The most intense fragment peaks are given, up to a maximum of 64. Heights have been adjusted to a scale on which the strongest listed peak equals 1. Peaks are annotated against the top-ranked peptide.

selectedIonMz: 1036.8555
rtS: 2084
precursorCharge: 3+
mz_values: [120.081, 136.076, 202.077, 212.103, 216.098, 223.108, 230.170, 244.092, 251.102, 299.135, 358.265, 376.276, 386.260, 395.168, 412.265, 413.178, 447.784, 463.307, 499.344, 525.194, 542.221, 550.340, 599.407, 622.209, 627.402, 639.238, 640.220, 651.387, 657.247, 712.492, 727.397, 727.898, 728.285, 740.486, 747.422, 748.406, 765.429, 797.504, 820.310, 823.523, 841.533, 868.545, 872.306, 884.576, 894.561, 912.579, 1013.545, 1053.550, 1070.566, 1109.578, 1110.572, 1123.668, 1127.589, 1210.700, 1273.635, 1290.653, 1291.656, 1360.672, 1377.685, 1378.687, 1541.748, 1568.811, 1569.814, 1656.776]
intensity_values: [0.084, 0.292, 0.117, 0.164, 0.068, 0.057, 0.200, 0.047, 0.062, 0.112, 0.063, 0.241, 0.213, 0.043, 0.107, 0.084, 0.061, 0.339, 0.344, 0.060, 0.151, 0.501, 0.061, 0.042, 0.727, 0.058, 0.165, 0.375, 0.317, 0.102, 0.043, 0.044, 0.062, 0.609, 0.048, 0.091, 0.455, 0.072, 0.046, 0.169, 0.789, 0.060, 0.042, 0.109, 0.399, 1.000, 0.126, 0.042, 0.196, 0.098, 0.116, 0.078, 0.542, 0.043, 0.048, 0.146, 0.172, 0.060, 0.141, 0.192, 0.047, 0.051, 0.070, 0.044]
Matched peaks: 376.276 [y1 +K(tmt)]; 463.307 [y2 +S]; 550.340 [y3 +S]; 651.387 [y4 +T]; 765.429 [y5 +N]; 1013.545 [y7 +TF]; 1070.566 [y8 +G]; 1127.589 [y9 +G]; 1290.653 [y10 +Y]; 1377.685 [y11 +S]; 386.260 [b2 +(tmt)-GV]; 499.344 [b3 +I]; 627.402 [b4 +Q]; 740.486 [b5 +I]; 841.533 [b6 +T]; 912.579 [b7 +A]; 1123.668 [b9 +PN]; 1210.700 [b10 +S]; 1568.811 [b13 +NED]; 747.422 [y5-H2O]; 748.406 [y5-NH3]; 1053.550 [y8-NH3]; 1109.578 [y9-H2O]; 1110.572 [y9-NH3]; 1273.635 [y10-NH3]; 823.523 [b6-H2O]; 894.561 [b7-H2O]; 358.265 [a2]; 599.407 [a4]; 712.492 [a5]; 884.576 [a7]; 212.103 [int. PN]; 216.098 [int. NT]; 223.108 [int. YS-CO]; 244.092 [int. NE]; 251.102 [int. YS]; 299.135 [int. PNS]; 413.178 [int. PNSN]; 542.221 [int. PNSNE]; 657.247 [int. PNSNED]; 120.081 [Imm-F]; 136.076 [Imm-Y]; 230.170 [intact tag]; 1291.656 [y10+i]; 1378.687 [y11+i]; 1569.814 [b13+i]
Candidate: (tmt)-GVIQITAPNSNEDYSYGGTFNTSSK(tmt)
Estimated confidence: 99%
Elemental formula: C130[13C]8H212N32[15N]2O47
Monoisotopic mass: 3107.5453 Da
Bond coverage: 19 of 24
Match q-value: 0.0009
Measured neutral mass: 3107.545 Da
Cleavage: one end was not made by the enzyme
Order not shown by the fragments: G1-V2, P8-N9, N11-D13, T19-F20

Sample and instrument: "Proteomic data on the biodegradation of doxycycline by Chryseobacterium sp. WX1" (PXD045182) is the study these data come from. The sample was obtained from Chryseobacterium sp. P567. Sample details: strain: WX1; material: cells; time: 24 h; medium: doxycycline degradation medium. Protease used: trypsin. MS/MS on Orbitrap Exploris 480, fragmentation by HCD.